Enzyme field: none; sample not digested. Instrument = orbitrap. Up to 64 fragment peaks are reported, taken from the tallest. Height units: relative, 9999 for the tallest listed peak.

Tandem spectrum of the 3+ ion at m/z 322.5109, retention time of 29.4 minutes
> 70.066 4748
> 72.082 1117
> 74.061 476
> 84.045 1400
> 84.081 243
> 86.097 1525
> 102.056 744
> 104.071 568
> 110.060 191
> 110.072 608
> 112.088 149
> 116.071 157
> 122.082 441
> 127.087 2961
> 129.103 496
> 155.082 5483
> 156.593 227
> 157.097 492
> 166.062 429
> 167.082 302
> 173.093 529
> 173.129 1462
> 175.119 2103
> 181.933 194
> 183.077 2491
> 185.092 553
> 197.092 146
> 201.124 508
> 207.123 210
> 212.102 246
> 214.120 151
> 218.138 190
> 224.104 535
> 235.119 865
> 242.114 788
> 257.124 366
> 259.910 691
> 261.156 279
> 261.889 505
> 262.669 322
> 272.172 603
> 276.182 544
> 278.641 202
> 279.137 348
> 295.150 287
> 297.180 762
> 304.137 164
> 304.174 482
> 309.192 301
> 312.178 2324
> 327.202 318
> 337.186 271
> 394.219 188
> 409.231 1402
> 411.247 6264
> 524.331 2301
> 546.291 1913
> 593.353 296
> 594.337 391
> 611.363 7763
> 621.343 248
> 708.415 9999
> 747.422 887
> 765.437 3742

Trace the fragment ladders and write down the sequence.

A precursor at m/z 322.5109 with charge 3+ means a neutral mass of 964.511 Da.

y-ion ladder, read starting at the C-terminus, from H2O plus a proton (19.018):
y1 175.119: +156.101 = R
y2 312.178: +137.059 = H
y3 411.247: +99.069 = V
y4 524.331: +113.084 = L/I
y5 611.363: +87.032 = S
y6 708.415: +97.052 = P
y7 765.437: +57.022 = G
From the final y ion to the whole peptide (MH+): 200.08 = a mass that would fit A + E, or C + P

These steps get as far as [200.08]GPSLVHR, leaving the gaps open. L stands for leucine or isoleucine, which have the same mass.

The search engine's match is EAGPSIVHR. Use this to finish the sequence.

200.08: EA, 200.080 by calculation
Total: 964.509 Da calculated, 964.511 Da from the precursor.

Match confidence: confident, 99%
Peak assignments: 708.415 y6; 611.363 y5; 411.247 y3; 155.082 GP internal; 70.066 immonium P; 765.437 y7; 127.087 GP-28 internal; 183.077 b2-18; 312.178 y2; 524.331 y4; 175.119 y1; 86.097 immonium L/I; 173.129 SI-28 internal; 84.045 immonium E-18; 72.082 immonium V; 747.422 y7-18; 242.114 GPS internal; 297.180 y5-18^2+; 102.056 a1; 110.072 immonium H; 185.092 PS internal; 224.104 GPS-18 internal; 173.093 a2; 201.124 SI internal; 157.097 PS-28 internal; 594.337 y5-17; 262.669 y4^2+; 167.082 PS-18 internal; 593.353 y5-18; 295.150 y2-17; 156.593 y2^2+; 394.219 y3-17; 112.088 immonium R-17